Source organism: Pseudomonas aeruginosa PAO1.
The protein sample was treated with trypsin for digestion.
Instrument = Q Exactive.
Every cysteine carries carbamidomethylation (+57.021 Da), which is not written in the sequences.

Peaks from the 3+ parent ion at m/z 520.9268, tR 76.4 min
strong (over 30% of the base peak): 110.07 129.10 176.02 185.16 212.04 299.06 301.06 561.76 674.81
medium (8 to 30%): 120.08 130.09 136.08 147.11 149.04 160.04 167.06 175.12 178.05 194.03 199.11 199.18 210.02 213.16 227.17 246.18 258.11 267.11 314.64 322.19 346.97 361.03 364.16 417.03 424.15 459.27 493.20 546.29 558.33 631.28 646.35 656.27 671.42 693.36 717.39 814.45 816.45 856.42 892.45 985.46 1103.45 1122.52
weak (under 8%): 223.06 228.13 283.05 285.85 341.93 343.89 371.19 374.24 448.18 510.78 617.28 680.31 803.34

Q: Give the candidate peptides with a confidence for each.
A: VLPEHEYFGDQVK (prob. 0.99)

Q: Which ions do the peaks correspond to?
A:
- imm. H, 110.07
- imm. F, 120.08
- y(1)-H2O, 129.10
- y(1)-NH3, 130.09
- imm. Y, 136.08
- y(1), 147.11
- a(2), 185.16
- b(2), 213.16
- y(2), 246.18
- int. PEH, 364.16
- y(3), 374.24
- int. FGDQ, 448.18
- int. PEHE, 493.20
- y(5), 546.29
- y(9) 2+, 561.76
- y(10)-H2O 2+, 617.28
- int. PEHEY, 656.27
- y(11) 2+, 674.81
- y(6), 693.36
- int. PEHEYF, 803.34
- y(7), 856.42
- y(8), 985.46
- y(9), 1122.52